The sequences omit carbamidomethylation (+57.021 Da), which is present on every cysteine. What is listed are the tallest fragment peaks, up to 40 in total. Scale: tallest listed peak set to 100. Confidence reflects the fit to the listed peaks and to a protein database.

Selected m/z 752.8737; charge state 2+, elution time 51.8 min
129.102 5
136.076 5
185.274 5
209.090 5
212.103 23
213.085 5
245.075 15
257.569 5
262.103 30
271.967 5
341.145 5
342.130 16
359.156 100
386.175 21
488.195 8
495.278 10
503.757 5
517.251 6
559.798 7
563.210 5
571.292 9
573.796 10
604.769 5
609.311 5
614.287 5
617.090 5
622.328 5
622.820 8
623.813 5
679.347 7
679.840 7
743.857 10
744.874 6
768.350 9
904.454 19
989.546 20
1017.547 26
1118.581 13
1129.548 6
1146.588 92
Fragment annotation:
ion	m/z
imm Y	136.076
PN internal	212.103
y2-NH3	245.075
y2	262.103
y3-H2O	341.145
y3-NH3	342.130
y3	359.156
b3	386.175
y4	488.195
b5	571.292
b10^2	573.796
b11^2	622.328
b12^2	679.347
precursor-H2O^2	743.857
b8	904.454
a9	989.546
b9	1017.547
b10-NH3	1129.548
b10	1146.588
Interpretation: RNDGKYGLIEPNE - almost certain, 99%
Formula: C64H101N19O23
Calculated mass: 1503.7318 Da
Error: +0.7 ppm
Explained intensity: 76%
Bonds covered: 7 of 12
Protein: Ribosome hibernation promoting factor (hpf, A0ABM5M1D2)
Measured neutral mass: 1503.733 Da

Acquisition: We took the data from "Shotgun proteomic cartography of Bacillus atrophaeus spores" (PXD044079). Sampled organism(s): Bacillus atrophaeus ATCC 9372. Sample details: strain: ATCC 9372; material: spores; extract: SDS-PAGE single band, trypsin digest. The proteins had been digested by trypsin. MS/MS acquired on Q Exactive HF.